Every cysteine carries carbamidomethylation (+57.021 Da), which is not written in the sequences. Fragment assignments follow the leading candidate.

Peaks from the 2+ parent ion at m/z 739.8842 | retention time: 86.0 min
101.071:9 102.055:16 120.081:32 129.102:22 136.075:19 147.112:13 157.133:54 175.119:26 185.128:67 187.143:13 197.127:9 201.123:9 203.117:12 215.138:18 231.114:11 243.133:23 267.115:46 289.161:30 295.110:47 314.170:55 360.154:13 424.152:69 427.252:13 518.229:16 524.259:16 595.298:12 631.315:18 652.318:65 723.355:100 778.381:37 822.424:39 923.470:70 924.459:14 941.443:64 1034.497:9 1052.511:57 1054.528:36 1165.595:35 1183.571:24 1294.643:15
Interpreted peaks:
175.12: y1 +R
524.26: y3 +YW
595.30: y4 +A
652.32: y5 +G
723.36: y6 +A
822.42: y7 +V
923.47: y8 +T
1052.51: y9 +E
1165.60: y10 +L
1294.64: y11 +E
185.13: b2 +AL
314.17: b3 +E
427.25: b4 +L
1034.50: y9-H2O
157.13: a2
201.12: TV internal
215.14: LE-CO internal
243.13: LE internal
102.06: immonium E
136.08: immonium Y
Proposed sequence: ALELETVAGAYWR (prob. 0.99)
Mods: none; Elemental formula: C68H103N17O20; Calculated mass: 1477.7565 Da; Cleavages seen: 10 of 12; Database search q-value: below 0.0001; Neutral mass: 1477.754 Da
Likely also present: M(ox)FEIYFLNDNR, charge 2, m/z 739.34; its peaks: y2 289.16, b2 295.11, b3 424.15, y4 518.23, y5 631.32, y6 778.38, y7 941.44, y8 1054.53, y9 1183.57

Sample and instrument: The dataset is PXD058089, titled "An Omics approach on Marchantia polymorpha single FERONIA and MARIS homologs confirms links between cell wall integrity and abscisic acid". Sample species: Marchantia polymorpha. The sample: run type: fraction series; material: thallus with rhizoids; pooled conditions: Tak-1, Tak-2, Mpfer-1, Mpmri-1; extract: strong cation exchange fractionation; fraction: SCX fraction 8. The sample was digested using trypsin. Spectra from Q Exactive Plus, fragmentation method HCD.